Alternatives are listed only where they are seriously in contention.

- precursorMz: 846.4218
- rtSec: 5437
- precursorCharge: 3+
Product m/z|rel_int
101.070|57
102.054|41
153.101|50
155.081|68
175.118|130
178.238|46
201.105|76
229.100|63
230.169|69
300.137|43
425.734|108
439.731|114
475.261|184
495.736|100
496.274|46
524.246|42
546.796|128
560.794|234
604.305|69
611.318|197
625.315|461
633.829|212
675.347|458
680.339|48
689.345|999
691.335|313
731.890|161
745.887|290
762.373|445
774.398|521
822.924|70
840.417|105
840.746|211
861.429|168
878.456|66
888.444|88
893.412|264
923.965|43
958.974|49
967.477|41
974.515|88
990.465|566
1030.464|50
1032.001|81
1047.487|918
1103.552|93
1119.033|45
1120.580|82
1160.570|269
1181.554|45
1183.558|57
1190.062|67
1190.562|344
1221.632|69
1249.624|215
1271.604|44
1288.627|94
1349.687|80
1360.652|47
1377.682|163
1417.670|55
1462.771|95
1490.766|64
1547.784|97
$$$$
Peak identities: 175.118 = y1 +R | 475.261 = y4 +TQA | 604.305 = y5 +E | 691.335 = y6 +S | 762.373 = y7 +A | 893.412 = y8 +M | 990.465 = y9 +P | 495.736 = y9++ | 1047.487 = y10 +G | 524.246 = y10++ | 1160.570 = y11 +L | 1288.627 = y12 +Q | 1417.670 = y13 +E | 1119.033 = y19++ | 878.456 = b5 | 439.731 = b5++ | 496.274 = b6++ +L | 1120.580 = b7 +E | 560.794 = b7++ | 1249.624 = b8 +E | 625.315 = b8++ | 1377.682 = b9 +Q | 689.345 = b9++ | 1490.766 = b10 +L | 745.887 = b10++ | 1547.784 = b11 +G | 774.398 = b11++ | 822.924 = b12++ +P | 888.444 = b13++ +M | 923.965 = b14++ +A | 967.477 = b15++ +S | 1032.001 = b16++ +E | 1030.464 = y10-NH3 | 1271.604 = y12-NH3 | 861.429 = b5-NH3 | 974.515 = b6-NH3 | 1103.552 = b7-NH3 | 1360.652 = b9-NH3 | 680.339 = b9-H2O++ | 1221.632 = a8 | 1349.687 = a9 | 1462.771 = a10 | 840.417 = precursor-H2O+++ | 840.746 = precursor-NH3+++ | 155.081 = internal GP | 201.105 = internal PM-CO | 229.100 = internal PM | 300.137 = internal PMA | 101.070 = immonium Q | 102.054 = immonium E | 230.169 = intact tag
Assignment: (+229.16)-AYREELEEQLGPMASETQAR (99%)
PTMs: a TMT 6/10/11-plex tag on the N-terminus
Monoisotopic mass: 2536.2431 Da
Mass error: +0.2 ppm
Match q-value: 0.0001
Species: Felis catus
Measured neutral mass: 2536.244 Da

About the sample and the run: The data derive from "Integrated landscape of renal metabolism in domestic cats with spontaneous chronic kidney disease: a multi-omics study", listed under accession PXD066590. Organism(s): Felis catus. Experimental condition: material: kidney medulla. Proteins were proteolysed with trypsin. These spectra were measured on Orbitrap Fusion Lumos.